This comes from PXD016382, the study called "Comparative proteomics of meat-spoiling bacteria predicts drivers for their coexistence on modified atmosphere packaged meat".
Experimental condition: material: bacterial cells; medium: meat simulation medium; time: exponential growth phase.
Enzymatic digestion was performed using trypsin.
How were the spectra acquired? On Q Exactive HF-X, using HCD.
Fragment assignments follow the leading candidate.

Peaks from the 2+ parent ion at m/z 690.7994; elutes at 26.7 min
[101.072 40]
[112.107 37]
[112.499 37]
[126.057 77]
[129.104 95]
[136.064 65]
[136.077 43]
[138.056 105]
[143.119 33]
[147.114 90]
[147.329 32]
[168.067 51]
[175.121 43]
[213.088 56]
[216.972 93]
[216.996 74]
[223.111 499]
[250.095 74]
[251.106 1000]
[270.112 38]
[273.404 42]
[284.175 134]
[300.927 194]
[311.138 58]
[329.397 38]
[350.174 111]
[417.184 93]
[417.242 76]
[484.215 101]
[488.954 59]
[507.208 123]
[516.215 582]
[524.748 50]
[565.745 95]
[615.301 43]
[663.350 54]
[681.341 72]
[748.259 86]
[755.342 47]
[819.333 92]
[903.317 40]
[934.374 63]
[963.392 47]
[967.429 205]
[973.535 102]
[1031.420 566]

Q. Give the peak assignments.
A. 147.114 [y1 +K]; 284.175 [y2 +H]; 819.333 [y7]; 934.374 [y8 +D]; 1031.420 [y9 +P]; 516.215 [y9^2]; 565.745 [y10^2 +V]; 251.106 [b2 +SY]; 350.174 [b3 +V]; 129.104 [y1-18]; 755.342 [y7-64]; 484.215 [y9-64^2]; 507.208 [y9-18^2]; 223.111 [a2]; 213.088 [int PD]; 270.112 [int PDG]; 136.077 [imm Y]

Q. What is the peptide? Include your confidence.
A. SYVPDGM(ox)SEDHK (prob. 0.99)

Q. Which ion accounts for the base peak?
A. The m/z 251.106 peak is b2, meaning the first 2 residues (SY), charge 1+.